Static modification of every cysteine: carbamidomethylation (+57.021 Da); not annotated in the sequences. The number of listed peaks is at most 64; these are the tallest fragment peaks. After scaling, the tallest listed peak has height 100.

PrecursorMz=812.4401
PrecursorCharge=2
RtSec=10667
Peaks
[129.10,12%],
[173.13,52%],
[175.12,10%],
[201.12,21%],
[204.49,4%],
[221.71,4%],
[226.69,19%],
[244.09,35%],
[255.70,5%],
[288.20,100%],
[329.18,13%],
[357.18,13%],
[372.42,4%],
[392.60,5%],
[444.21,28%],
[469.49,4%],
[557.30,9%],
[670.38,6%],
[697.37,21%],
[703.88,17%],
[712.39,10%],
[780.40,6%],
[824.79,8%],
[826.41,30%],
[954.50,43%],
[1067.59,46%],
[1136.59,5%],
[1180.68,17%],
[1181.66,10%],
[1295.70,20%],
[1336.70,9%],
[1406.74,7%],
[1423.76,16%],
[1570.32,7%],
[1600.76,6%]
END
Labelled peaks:
m/z 173.13: a(2)
m/z 175.12: y(1)
m/z 201.12: b(2)
m/z 244.09: int(QD)
m/z 288.20: y(2)
m/z 329.18: b(3)
m/z 357.18: int(QDI)
m/z 444.21: b(4)
m/z 557.30: b(5)
m/z 670.38: b(6)
m/z 697.37: y(5)
m/z 703.88: y(11)-NH3(2+)
m/z 712.39: y(11)(2+)
m/z 826.41: y(6)
m/z 954.50: y(7)
m/z 1067.59: y(8)
m/z 1180.68: y(9)
m/z 1295.70: y(10)
m/z 1406.74: y(11)-NH3
m/z 1423.76: y(11)
Suggested sequence: TVQDILKEFFDLR
Estimated probability: 99%
Modified residues: none | Chemical formula: C75H118N18O22 | Precursor error: -0.7 ppm | Share of listed intensity explained: 82% | Backbone bonds with an ion: 9 of 12 | Protein match: DNA topoisomerase 2-beta (TOP2B, Q02880) | Position in protein: 1035-1047 | Precursor neutral mass: 1622.866 Da | Cleavage: one end was not made by the enzyme

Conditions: Taxonomy: Homo sapiens. Enzyme: trypsin. Note that the data were acquired on Orbitrap Exploris 480 with HCD fragmentation.